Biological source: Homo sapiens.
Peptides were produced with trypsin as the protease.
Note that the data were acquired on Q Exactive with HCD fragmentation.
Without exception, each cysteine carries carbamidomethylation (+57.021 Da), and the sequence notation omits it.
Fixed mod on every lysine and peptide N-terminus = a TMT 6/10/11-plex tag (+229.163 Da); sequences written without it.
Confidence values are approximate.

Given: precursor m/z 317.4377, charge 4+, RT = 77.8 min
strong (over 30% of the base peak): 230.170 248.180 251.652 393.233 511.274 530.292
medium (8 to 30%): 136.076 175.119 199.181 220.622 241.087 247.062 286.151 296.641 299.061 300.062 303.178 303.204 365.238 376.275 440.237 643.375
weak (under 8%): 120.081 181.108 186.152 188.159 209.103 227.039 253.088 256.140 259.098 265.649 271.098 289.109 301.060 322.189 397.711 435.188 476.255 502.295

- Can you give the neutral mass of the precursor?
  With 1.00728 as the proton mass, (m/z − 1.00728) × 4 = 1265.722 Da.

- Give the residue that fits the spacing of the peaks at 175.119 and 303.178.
  Delta = 128.059; match: glutamine (Q) (residue mass 128.059).

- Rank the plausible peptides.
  {"YHLIAHQR": 0.99}

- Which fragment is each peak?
  175.119: y1
303.178: y2
440.237: y3
220.622: y3++
511.274: y4
256.140: y4++
393.233: b1
530.292: b2
265.649: b2++
643.375: b3
322.189: b3++
286.151: y2-NH3
365.238: a1
502.295: a2
181.108: int AH-CO
209.103: int AH
136.076: immonium Y
230.170: intact tag

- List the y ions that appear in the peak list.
  y1, y2, y3 and y4.

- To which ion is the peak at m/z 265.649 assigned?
  m/z 265.649 corresponds to b2++, i.e. the first 2 residues (YH), charge 2+.

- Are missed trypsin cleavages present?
  Missed sites: 0.

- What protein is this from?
  Zinc finger protein 552 (ZNF552, Q9H707), residues 309 to 316.